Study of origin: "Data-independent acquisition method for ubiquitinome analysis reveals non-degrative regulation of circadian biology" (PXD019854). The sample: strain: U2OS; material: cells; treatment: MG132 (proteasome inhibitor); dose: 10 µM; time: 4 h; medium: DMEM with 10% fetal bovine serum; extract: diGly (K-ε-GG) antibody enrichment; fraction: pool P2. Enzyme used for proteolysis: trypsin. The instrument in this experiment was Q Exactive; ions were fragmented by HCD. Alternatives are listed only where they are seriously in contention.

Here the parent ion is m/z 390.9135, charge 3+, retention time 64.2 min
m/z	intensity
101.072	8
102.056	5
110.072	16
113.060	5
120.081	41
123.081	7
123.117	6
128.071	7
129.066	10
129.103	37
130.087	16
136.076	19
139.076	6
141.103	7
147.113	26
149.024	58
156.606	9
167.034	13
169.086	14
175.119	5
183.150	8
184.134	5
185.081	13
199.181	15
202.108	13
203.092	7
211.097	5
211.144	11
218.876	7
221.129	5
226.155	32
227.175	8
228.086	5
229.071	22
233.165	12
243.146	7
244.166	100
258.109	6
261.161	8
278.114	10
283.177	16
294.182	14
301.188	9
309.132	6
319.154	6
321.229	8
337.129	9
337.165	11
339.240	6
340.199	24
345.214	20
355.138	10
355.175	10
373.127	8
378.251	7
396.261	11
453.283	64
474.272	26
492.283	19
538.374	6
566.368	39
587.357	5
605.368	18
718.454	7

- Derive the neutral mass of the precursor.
  The m/z less the proton mass (1.00728), all multiplied by 3, is 1169.719 Da.

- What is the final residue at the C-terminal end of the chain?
  Lysine (K).

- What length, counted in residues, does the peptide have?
  Residues: 9.

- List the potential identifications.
  K[GG]PLIIFTPK [almost certain, 99%]

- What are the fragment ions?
    244.166 y2
  453.283 b3
  120.081 imm(F)
  566.368 b4
  129.103 y1-H2O
  226.155 y2-H2O
  147.113 y1
  474.272 y4-H2O
  340.199 b2
  345.214 y3
  492.283 y4
  605.368 y5
  130.087 y1-NH3
  199.181 internal-LI-CO
  294.182 y5-H2O 2+
  233.165 internal-IF-CO
  211.144 internal-PL
  227.175 internal-LI
  183.150 internal-PL-CO
  261.161 internal-IF
  718.454 y6
  538.374 a4
  587.357 y5-H2O